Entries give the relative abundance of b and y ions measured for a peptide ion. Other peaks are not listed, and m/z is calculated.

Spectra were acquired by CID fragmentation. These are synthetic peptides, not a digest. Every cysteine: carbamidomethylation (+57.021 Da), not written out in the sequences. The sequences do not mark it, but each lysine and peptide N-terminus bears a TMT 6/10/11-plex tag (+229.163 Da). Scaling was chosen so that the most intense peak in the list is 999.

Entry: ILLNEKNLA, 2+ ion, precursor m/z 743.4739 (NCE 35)
mz[343.254] = 310 = b1
mz[456.338] = 330 = b2
mz[569.422] = 250 = b3
mz[585.387] = 260 = b6^2+
mz[642.408] = 909 = b7^2+
mz[674.440] = 320 = y4
mz[683.465] = 120 = b4
mz[698.950] = 999 = b8^2+
mz[803.482] = 100 = y5
mz[812.508] = 220 = b5
mz[917.525] = 440 = y6
mz[1030.609] = 440 = y7
mz[1143.693] = 659 = y8
mz[1169.766] = 10 = b6

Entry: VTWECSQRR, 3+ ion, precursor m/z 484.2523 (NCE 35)
mz[175.119] = 107 = y1
mz[230.143] = 97 = y3^2+
mz[273.659] = 43 = y4^2+
mz[329.239] = 97 = b1
mz[331.220] = 21 = y2
mz[353.674] = 999 = y5^2+
mz[418.196] = 32 = y6^2+
mz[430.286] = 301 = b2
mz[459.279] = 32 = y3
mz[511.235] = 54 = y7^2+
mz[546.311] = 54 = y4
mz[561.759] = 118 = y8^2+
mz[616.366] = 290 = b3
mz[638.819] = 301 = b8^2+
mz[706.341] = 32 = y5
mz[745.408] = 430 = b4
mz[905.439] = 11 = b5

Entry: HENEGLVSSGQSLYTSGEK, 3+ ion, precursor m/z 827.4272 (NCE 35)
mz[367.229] = 14 = b1
mz[370.182] = 14 = b4^2+
mz[375.713] = 14 = y5^2+
mz[376.276] = 405 = y1
mz[398.693] = 58 = b5^2+
mz[455.235] = 101 = b6^2+
mz[496.272] = 29 = b2
mz[504.769] = 101 = b7^2+
mz[505.318] = 217 = y2
mz[513.787] = 29 = y7^2+
mz[548.285] = 87 = b8^2+
mz[557.303] = 29 = y8^2+
mz[562.340] = 550 = y3
mz[591.801] = 29 = b9^2+
mz[610.315] = 58 = b3
mz[620.312] = 43 = b10^2+
mz[621.332] = 43 = y9^2+
mz[649.372] = 536 = y4
mz[684.341] = 521 = b11^2+
mz[693.359] = 116 = y11^2+
mz[727.857] = 521 = b12^2+
mz[736.875] = 116 = y12^2+
mz[739.357] = 87 = b4
mz[750.419] = 782 = y5
mz[784.399] = 941 = b13^2+
mz[786.409] = 203 = y13^2+
mz[796.379] = 434 = b5
mz[842.951] = 43 = y14^2+
mz[865.931] = 999 = b14^2+
mz[871.462] = 14 = y15^2+
mz[909.463] = 116 = b6
mz[913.483] = 825 = y6
mz[916.455] = 449 = b15^2+
mz[959.971] = 275 = b16^2+
mz[988.482] = 159 = b17^2+
mz[1008.531] = 348 = b7
mz[1026.567] = 145 = y7
mz[1053.003] = 478 = b18^2+
mz[1095.563] = 101 = b8
mz[1113.599] = 145 = y8
mz[1182.595] = 43 = b9
mz[1239.617] = 43 = b10
mz[1241.657] = 29 = y9
mz[1298.679] = 29 = y10
mz[1367.675] = 43 = b11
mz[1454.707] = 29 = b12
mz[1472.743] = 43 = y12